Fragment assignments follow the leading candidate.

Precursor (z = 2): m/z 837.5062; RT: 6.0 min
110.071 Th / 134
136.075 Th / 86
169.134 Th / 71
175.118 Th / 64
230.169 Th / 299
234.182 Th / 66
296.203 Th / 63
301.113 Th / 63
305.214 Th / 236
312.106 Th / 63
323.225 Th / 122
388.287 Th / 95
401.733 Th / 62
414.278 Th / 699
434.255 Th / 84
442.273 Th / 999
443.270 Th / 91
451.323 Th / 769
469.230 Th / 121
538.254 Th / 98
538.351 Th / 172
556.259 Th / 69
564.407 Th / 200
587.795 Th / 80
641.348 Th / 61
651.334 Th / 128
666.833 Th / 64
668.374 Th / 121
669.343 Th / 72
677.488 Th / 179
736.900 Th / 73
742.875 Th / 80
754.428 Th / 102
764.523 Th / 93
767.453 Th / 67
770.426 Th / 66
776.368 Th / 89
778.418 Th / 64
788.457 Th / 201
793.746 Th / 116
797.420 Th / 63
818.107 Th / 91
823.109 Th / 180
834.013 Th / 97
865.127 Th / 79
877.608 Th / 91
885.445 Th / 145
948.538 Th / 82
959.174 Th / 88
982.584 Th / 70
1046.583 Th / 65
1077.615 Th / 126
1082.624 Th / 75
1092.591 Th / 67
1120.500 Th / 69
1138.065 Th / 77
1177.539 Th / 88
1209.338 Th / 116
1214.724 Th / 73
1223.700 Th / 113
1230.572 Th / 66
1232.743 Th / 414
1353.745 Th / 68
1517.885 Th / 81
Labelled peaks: y1+ +K[TMTpro] 451.323; y2+ +L 564.407; y3+ +L 677.488; y4+ +S 764.523; y5+ +L 877.608; y8+ +PEE 1232.743; b1+ +[TMTpro]-H 442.273; b3+ +PE 668.374; b4+ +E 797.420; b8+ 1223.700; y8-H2O+ 1214.724; b7-H2O+ 1092.591; a1+ 414.278; PEEL internal 469.230; immonium H 110.071; tag ion 305.214
Peptide: [TMTpro]-HPEELSLLK[TMTpro]
Confidence: 99%
Modifications: a TMTpro tag on the N-terminus and a TMTpro tag on K9
Chemical formula: C64[13C]14H130N14[15N]4O21
Calculated monoisotopic mass: 1673.0009 Da
Error: -1.8 ppm
Intensity explained: 49%
Measured neutral mass: 1672.998 Da
Residues the ladder does not order: P2-E3

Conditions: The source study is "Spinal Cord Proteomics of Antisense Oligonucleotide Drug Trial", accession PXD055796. Organism of origin: Homo sapiens. Protease: trypsin. Mass spectrometer: Orbitrap Astral. Fragmentation method: HCD.